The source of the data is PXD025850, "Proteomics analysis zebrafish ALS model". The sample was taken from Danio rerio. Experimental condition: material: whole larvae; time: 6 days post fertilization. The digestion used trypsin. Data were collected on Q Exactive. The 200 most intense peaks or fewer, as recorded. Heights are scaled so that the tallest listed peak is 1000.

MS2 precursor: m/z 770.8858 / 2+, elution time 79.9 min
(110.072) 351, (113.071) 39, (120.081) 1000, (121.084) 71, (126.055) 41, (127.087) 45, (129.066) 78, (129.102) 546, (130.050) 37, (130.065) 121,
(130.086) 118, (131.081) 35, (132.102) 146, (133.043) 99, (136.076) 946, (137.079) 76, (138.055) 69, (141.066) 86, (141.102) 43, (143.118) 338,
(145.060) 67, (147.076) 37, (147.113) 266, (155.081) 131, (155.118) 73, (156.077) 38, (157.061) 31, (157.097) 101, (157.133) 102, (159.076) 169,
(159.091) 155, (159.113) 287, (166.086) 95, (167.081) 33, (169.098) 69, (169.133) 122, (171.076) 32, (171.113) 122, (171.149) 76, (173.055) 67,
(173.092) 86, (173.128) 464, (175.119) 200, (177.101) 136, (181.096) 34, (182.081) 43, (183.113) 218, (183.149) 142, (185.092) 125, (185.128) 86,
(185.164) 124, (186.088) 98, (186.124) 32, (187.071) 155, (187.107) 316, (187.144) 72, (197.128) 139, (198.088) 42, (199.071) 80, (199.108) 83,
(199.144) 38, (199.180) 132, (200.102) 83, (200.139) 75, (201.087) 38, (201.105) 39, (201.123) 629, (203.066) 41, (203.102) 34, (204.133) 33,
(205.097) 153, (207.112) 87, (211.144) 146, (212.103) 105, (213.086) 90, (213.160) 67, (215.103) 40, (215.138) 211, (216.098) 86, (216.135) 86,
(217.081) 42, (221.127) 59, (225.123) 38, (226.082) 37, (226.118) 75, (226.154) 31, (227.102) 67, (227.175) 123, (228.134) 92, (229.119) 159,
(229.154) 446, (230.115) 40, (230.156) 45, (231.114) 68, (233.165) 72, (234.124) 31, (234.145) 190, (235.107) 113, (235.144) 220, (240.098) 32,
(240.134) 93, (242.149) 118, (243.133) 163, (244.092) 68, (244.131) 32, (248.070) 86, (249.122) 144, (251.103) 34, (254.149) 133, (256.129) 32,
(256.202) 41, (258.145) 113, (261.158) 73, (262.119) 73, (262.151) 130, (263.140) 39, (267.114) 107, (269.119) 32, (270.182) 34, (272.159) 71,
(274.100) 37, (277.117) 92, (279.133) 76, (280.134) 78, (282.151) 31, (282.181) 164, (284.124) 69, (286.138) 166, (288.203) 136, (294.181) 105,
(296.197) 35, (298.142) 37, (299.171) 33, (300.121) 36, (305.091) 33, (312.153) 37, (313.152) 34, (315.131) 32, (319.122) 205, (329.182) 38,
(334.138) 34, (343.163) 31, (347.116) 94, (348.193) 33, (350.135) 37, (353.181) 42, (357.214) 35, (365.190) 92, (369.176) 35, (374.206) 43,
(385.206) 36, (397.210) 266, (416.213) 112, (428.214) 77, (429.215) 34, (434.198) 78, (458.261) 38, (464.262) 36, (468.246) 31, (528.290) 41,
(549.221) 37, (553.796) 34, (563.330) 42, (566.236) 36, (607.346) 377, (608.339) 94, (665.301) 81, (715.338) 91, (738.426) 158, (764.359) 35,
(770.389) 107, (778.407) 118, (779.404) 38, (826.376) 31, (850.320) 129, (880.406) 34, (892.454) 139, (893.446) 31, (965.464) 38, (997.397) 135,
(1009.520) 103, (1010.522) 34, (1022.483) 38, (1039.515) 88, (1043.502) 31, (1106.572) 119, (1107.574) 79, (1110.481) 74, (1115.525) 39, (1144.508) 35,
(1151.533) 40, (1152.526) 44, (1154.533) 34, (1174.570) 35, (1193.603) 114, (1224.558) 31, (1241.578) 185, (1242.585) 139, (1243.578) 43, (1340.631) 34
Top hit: ISVSDFNGNPIYSK, 99%
PTMs: none
Elemental formula: C69H105N17O23
Error: +0.1 ppm
Matched intensity: 31%
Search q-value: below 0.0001
Observed mass: 1539.757 Da
Marked peaks: 147.113 is y1 +K; 234.145 is y2 +S; 397.210 is y3 +Y; 607.346 is y5 +PI; 778.407 is y7 +GN; 892.454 is y8 +N; 1039.515 is y9 +F; 1241.578 is y11 +SD; 201.123 is b2 +IS; 129.102 is y1-H2O; 130.086 is y1-NH3; 216.135 is y2-H2O; 1022.483 is y9-NH3; 1224.558 is y11-NH3; 183.113 is b2-H2O; 282.181 is b3-H2O; 173.128 is a2; 350.135 is SDF internal; 374.206 is PIY internal; 120.081 is F immonium; 136.076 is Y immonium; 121.084 is F immonium isotope; 137.079 is Y immonium isotope; 779.404 is y7 isotope; 1242.585 is y11 isotope; 1243.578 is y11 2nd isotope